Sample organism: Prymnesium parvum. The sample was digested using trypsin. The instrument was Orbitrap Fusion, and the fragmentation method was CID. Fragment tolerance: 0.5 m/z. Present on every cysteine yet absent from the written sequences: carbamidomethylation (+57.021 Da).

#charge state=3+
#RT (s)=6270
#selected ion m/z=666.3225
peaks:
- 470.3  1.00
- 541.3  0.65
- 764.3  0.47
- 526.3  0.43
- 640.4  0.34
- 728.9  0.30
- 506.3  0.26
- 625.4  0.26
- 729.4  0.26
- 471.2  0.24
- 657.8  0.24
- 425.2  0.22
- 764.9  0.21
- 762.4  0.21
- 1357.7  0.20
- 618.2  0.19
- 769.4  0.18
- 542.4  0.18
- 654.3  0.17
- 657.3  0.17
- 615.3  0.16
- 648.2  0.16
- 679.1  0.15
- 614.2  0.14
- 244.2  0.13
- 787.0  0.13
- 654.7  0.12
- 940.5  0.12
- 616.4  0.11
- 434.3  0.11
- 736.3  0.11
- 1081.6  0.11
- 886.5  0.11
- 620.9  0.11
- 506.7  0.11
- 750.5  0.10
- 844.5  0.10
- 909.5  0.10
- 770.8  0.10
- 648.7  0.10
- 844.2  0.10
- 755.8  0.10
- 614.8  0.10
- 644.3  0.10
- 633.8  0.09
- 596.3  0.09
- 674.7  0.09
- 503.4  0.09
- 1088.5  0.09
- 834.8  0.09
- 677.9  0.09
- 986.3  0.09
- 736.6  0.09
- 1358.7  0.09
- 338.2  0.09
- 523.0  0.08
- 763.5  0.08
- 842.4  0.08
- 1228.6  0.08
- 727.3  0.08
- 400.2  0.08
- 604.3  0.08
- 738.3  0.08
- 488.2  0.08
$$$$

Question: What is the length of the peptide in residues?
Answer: A total of 19 residues.

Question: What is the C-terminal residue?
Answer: K = lysine.

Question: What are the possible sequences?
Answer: IGTNSAAFFGDFEVAPEPK (very high)

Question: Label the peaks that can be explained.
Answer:
- 244.2: y2+
- 470.3: y4+
- 471.2: y4+ isotope
- 526.3: b6-H2O+
- 541.3: y5+
- 542.4: y5+ isotope
- 614.8: b12++
- 615.3: b7+
- 618.2: y11++
- 640.4: y6+
- 727.3: y13++
- 728.9: b14++
- 762.4: b8+
- 763.5: b8+ isotope
- 764.3: b15++
- 769.4: y7+
- 909.5: b9+
- 1081.6: b11+
- 1088.5: y10+
- 1228.6: b12+
- 1357.7: b13+
- 1358.7: b13+ isotope

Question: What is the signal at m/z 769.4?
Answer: The ion observed at m/z 769.4 is y7+. It represents the last 7 residues (EVAPEPK), charge 1+.

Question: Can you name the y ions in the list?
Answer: y2, y4, y5, y6, y7, y10, y11 and y13.

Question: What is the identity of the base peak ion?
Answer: The peak at m/z 470.3 comes from y4+, that is, the last 4 residues (PEPK), charge 1+.